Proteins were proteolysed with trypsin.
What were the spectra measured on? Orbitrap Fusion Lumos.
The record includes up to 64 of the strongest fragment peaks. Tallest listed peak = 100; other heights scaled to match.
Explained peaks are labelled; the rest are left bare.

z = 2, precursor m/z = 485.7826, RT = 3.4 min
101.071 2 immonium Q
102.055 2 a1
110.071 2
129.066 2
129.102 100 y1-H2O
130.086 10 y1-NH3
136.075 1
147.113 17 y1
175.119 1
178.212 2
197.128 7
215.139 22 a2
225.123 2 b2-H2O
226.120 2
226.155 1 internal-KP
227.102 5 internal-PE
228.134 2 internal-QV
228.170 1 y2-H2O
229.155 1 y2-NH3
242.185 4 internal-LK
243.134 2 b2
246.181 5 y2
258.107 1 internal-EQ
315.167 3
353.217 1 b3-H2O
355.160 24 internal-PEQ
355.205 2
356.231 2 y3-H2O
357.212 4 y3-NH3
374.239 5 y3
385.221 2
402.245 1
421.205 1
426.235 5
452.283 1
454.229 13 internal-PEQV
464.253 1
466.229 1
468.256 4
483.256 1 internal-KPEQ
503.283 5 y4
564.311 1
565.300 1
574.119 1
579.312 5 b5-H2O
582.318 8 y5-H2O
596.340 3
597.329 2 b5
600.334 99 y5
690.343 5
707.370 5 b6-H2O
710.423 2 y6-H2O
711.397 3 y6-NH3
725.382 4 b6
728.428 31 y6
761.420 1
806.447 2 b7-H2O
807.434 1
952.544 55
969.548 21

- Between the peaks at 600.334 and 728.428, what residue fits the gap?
  A residue mass of 128.095, that of lysine (K), matches the observed gap of 128.094.

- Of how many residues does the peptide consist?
  8 residues long.

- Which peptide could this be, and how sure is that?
  1. ELKPEQVK [very strong, 99%]